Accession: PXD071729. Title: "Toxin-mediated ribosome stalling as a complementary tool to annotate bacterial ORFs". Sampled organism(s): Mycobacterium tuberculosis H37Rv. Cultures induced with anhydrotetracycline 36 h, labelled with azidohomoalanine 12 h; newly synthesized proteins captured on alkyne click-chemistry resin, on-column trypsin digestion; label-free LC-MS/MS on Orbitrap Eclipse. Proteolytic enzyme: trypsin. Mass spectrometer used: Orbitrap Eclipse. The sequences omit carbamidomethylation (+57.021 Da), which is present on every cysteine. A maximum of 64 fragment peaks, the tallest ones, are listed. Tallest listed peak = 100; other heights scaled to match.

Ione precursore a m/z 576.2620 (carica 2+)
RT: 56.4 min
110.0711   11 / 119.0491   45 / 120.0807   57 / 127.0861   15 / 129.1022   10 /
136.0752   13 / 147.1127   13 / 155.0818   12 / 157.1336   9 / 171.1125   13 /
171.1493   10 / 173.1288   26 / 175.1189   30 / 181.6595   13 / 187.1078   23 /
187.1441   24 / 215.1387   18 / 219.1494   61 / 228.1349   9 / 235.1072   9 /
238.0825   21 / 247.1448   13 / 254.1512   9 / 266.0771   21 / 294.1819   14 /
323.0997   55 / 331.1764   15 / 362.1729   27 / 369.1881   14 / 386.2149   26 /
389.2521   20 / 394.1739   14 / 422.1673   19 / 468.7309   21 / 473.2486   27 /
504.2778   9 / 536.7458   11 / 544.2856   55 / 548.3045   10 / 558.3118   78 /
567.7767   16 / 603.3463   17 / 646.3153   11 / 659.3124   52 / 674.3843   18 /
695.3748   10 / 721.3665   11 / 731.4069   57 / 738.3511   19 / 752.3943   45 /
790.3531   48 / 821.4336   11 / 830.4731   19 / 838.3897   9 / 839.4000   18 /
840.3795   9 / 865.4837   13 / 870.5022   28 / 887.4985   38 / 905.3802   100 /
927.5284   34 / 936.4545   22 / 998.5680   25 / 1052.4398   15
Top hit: VFDMDASPGGR
Reliability: confident, 99%
Competing matches: none close
Modifications: none | Elemental formula: C48H74N14O17S | Bond coverage: 8 of 10 | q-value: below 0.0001 | Organism: Mycobacterium tuberculosis | Order not fixed by the main ion series: P8-G10
Ions assigned:
110.0711   11 unassigned / 119.0491   45 unassigned / 120.0807   57 F immonium / 127.0861   15 unassigned / 129.1022   10 unassigned /
136.0752   13 unassigned / 147.1127   13 unassigned / 155.0818   12 unassigned / 157.1336   9 unassigned / 171.1125   13 unassigned /
171.1493   10 unassigned / 173.1288   26 unassigned / 175.1189   30 y1 / 181.6595   13 unassigned / 187.1078   23 unassigned /
187.1441   24 unassigned / 215.1387   18 unassigned / 219.1494   61 a2 / 228.1349   9 unassigned / 235.1072   9 unassigned /
238.0825   21 unassigned / 247.1448   13 b2 / 254.1512   9 unassigned / 266.0771   21 unassigned / 294.1819   14 unassigned /
323.0997   55 unassigned / 331.1764   15 unassigned / 362.1729   27 b3 / 369.1881   14 y4-17 / 386.2149   26 y4 /
389.2521   20 unassigned / 394.1739   14 unassigned / 422.1673   19 unassigned / 468.7309   21 unassigned / 473.2486   27 y5 /
504.2778   9 unassigned / 536.7458   11 unassigned / 544.2856   55 y6 / 548.3045   10 unassigned / 558.3118   78 unassigned /
567.7767   16 unassigned / 603.3463   17 unassigned / 646.3153   11 unassigned / 659.3124   52 y7 / 674.3843   18 unassigned /
695.3748   10 unassigned / 721.3665   11 unassigned / 731.4069   57 unassigned / 738.3511   19 unassigned / 752.3943   45 unassigned /
790.3531   48 y8 / 821.4336   11 unassigned / 830.4731   19 unassigned / 838.3897   9 unassigned / 839.4000   18 unassigned /
840.3795   9 unassigned / 865.4837   13 unassigned / 870.5022   28 unassigned / 887.4985   38 unassigned / 905.3802   100 y9 /
927.5284   34 unassigned / 936.4545   22 unassigned / 998.5680   25 unassigned / 1052.4398   15 y10